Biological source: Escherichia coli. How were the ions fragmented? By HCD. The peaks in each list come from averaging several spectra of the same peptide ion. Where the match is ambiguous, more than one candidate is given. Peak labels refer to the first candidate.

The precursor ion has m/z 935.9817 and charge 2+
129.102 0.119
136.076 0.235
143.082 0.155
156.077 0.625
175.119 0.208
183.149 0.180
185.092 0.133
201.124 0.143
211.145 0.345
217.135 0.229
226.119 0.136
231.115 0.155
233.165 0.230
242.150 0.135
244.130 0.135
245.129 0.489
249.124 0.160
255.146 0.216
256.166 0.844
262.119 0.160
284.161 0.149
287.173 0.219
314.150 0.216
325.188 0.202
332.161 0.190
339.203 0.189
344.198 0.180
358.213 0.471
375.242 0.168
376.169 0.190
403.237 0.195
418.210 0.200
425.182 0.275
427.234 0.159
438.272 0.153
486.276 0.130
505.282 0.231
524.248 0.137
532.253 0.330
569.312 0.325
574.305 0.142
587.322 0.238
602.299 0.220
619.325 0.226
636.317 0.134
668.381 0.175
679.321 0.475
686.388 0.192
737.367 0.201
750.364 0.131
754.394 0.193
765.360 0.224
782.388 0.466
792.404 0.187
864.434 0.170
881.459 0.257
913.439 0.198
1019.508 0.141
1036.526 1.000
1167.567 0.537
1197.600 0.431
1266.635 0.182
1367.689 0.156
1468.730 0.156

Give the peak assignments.
immonium Y = 136.076 | b2 = 143.082 | y1 = 156.077 | y2 = 255.146 | b3 = 256.166 | int. TVM-18 = 314.150 | int. TVM = 332.161 | int. PFI = 358.213 | a4 = 375.242 | int. MPF = 376.169 | b4 = 403.237 | y3 = 418.210 | int. FNY = 425.182 | b5-18 = 486.276 | int. PFIF = 505.282 | int. FNYV = 524.248 | y4 = 532.253 | b6-18 = 587.322 | int. PFIFN = 619.325 | y5 = 679.321 | b7-18 = 686.388 | int. PFIFNY = 782.388 | y6 = 792.404 | y8-17 = 1019.508 | y8 = 1036.526 | y9 = 1167.567 | y10 = 1266.635 | y11 = 1367.689 | y12 = 1468.730

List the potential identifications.
AALFTTVMPFIFNYVH, 0.99

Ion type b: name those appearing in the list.
b2, b3 and b4.

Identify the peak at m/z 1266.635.
m/z 1266.635 is identified as y10, representing the last 10 residues (VMPFIFNYVH), charge 1+.

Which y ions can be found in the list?
y1, y2, y3, y4, y5, y6, y8, y9, y10, y11 and y12.

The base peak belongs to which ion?
The peak at m/z 1036.526 belongs to y8, i.e. the last 8 residues (PFIFNYVH), charge 1+.